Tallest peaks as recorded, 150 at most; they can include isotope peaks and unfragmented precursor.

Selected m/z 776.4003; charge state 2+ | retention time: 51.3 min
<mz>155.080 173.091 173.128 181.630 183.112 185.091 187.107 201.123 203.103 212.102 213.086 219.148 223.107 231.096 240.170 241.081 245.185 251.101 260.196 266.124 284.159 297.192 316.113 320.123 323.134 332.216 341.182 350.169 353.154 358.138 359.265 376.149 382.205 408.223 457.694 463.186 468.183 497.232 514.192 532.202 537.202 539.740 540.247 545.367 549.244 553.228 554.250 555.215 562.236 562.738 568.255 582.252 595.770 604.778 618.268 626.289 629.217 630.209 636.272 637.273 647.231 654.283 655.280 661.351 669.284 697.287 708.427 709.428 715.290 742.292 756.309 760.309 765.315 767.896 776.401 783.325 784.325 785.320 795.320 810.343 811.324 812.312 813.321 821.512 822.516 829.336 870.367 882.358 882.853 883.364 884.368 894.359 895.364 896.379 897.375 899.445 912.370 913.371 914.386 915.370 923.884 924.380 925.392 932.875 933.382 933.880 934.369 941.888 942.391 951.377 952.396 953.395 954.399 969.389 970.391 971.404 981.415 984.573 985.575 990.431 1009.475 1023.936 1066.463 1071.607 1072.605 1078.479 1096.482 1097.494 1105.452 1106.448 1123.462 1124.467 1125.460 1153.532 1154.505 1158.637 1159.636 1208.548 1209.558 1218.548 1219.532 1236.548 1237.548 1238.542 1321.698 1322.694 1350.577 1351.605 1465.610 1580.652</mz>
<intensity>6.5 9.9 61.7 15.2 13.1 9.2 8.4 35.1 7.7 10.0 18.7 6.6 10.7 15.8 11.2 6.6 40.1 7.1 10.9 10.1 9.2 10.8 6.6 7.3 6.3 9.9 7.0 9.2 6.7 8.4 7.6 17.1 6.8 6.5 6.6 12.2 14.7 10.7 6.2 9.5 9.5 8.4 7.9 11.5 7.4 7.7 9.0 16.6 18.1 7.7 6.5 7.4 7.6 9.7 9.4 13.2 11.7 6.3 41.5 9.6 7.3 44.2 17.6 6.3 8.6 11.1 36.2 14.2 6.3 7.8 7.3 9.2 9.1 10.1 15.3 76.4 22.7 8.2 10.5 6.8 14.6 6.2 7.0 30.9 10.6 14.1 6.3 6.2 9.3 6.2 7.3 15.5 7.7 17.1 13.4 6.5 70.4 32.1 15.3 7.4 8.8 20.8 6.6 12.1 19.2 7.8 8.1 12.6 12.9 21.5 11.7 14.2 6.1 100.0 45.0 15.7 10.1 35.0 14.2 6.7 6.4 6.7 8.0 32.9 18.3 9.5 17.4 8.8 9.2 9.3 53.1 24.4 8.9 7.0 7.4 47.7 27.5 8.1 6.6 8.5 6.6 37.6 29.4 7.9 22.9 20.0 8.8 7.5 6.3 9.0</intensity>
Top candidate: ETYSSYIYK(cm)VLK (prob. 0.75)
Neutral mass: 1550.786 Da
Peaks accounted for: 260.196 y2 +LK, 359.265 y3 +V, 545.367 y4 +K(cm), 708.427 y5 +Y, 821.512 y6 +I, 984.573 y7 +Y, 1071.607 y8 +S, 1158.637 y9 +S, 1321.698 y10 +Y, 661.351 y10 2+, 231.096 b2 +ET, 213.086 b2-H2O, 376.149 b3-H2O, 463.186 b4-H2O, 203.103 a2, 776.401 parent 2+, 709.428 y5 isotope, 822.516 y6 isotope, 985.575 y7 isotope, 1072.605 y8 isotope, 1159.636 y9 isotope, 1322.694 y10 isotope

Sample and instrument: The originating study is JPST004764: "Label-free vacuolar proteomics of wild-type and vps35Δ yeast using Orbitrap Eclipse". The sample originates from Saccharomyces cerevisiae. Experimental condition: strain: BY4741; material: isolated vacuoles; genotype: vps35 deletion; time: stationary phase. Protein cleavage by trypsin. The measurements used Orbitrap Eclipse as the mass spectrometer and HCD for fragmentation.